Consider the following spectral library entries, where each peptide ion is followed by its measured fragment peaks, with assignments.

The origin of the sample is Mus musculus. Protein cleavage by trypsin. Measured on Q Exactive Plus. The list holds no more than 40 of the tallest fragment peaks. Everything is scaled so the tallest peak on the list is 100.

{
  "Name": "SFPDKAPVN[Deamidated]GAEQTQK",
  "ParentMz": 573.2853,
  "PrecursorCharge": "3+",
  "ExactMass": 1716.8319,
  "data": [[120.0810, 18.7, "F immonium"], [129.1024, 21.3, "y1-H2O+"], [144.0808, 4.1], [147.1127, 6.1, "y1+"], [162.0913, 8.9], [175.1198, 6.1], [178.0536, 5.7], [185.0923, 3.7, "internal PD-CO"], [207.1128, 100.0, "a2+"], [210.0253, 14.8], [213.0877, 4.8, "internal PD"], [226.1192, 3.6], [230.1137, 3.6, "internal QT"], [235.1077, 9.9, "b2+"], [255.1397, 5.2], [258.1445, 3.7, "y2-NH3+"], [290.6767, 12.9], [304.6743, 3.6], [315.1654, 4.7, "internal DKA"], [331.1032, 3.6], [341.1823, 10.4, "internal PDK"], [343.1609, 6.3, "internal VN[Deamidated]GA"], [362.1881, 4.5], [376.2185, 5.4, "y3+"], [394.2088, 10.3], [412.2189, 29.7, "internal PDKA"], [450.5714, 3.8], [495.2515, 9.9, "y14+++"], [504.2789, 4.1, "y4+"], [536.7675, 4.5, "y10++"], [608.3405, 5.3, "internal PDKAPV"], [633.3223, 4.6, "y5+"], [636.3345, 4.7, "y12++"], [693.8452, 4.0, "y13++"], [704.3603, 5.1, "y6+"], [742.3717, 12.0, "y14++"], [761.3777, 21.4, "y7+"], [876.4061, 30.2, "y8+"], [1072.5284, 34.2, "y10+"], [1143.5756, 6.2, "y11+"]]
}
Est. probability: 99%